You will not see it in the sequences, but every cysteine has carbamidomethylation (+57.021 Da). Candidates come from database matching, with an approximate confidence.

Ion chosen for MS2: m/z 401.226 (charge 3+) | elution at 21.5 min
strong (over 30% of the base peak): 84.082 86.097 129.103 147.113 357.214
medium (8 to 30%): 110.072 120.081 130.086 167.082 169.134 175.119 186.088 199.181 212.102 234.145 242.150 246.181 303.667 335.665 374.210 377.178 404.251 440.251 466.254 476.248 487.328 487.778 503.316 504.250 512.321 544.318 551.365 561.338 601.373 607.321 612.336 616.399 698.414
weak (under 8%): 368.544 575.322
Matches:
  KLDM(ox)PNLQVK, probability 99%
Modified residues: oxidation on M4
Chemical formula: C52H92N14O16S
Monoisotopic mass: 1200.6536 Da
Explained intensity: 56%
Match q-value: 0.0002
Protein's organism: Photorhabdus laumondii
Observed mass: 1200.656 Da
Stretches of unproven order: K1-D3, L7-Q8
Fragment annotation: 84.082 [K-NH3 immonium], 86.097 [L/I immonium], 129.103 [y1-H2O], 130.086 [y1-NH3], 147.113 [y1], 246.181 [y2], 357.214 [b3], 440.251 [b4-CH4SO], 476.248 [a4], 487.328 [y4], 504.250 [b4], 601.373 [y5], 698.414 [y6]

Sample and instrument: The sample was taken from Photorhabdus laumondii. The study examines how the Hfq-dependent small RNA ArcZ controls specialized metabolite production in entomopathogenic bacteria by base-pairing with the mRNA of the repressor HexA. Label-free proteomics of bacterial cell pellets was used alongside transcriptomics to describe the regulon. The protein sample was treated with trypsin for digestion. What were the spectra measured on? Q Exactive.